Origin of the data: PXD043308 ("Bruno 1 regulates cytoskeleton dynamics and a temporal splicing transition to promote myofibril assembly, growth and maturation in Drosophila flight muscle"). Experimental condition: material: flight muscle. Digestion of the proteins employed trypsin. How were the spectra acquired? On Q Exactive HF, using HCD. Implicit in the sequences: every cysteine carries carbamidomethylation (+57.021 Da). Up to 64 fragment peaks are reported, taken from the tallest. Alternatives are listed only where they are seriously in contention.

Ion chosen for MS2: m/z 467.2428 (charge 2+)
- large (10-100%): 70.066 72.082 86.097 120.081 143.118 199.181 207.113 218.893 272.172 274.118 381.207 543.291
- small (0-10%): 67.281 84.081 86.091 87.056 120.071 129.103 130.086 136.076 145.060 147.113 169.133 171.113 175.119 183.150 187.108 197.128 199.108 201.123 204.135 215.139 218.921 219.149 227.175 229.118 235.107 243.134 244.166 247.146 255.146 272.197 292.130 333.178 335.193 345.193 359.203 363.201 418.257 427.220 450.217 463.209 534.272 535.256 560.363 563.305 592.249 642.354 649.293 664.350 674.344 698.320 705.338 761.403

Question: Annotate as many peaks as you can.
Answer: 175.12 y1 +R | 272.17 y2 +P | 543.29 y5 +GVD | 642.35 y6 +V | 145.06 b2 +GS | 292.13 b3 +F | 255.15 y2-NH3 | 274.12 b3-H2O | 207.11 internal-SF-CO | 219.15 internal-FV-CO | 235.11 internal-SF | 247.15 internal-FV | 70.07 imm(P) | 72.08 imm(V) | 120.08 imm(F)

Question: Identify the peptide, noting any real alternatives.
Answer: GSFVGVDPR
Assignment confidence: 98%

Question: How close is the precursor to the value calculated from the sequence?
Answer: A theoretical m/z of 467.2431 puts the error at -0.6 ppm.

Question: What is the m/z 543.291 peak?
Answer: Assignment for m/z 543.291: y5, i.e. the last 5 residues (GVDPR), charge 1+.

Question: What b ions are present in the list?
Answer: b2 and b3.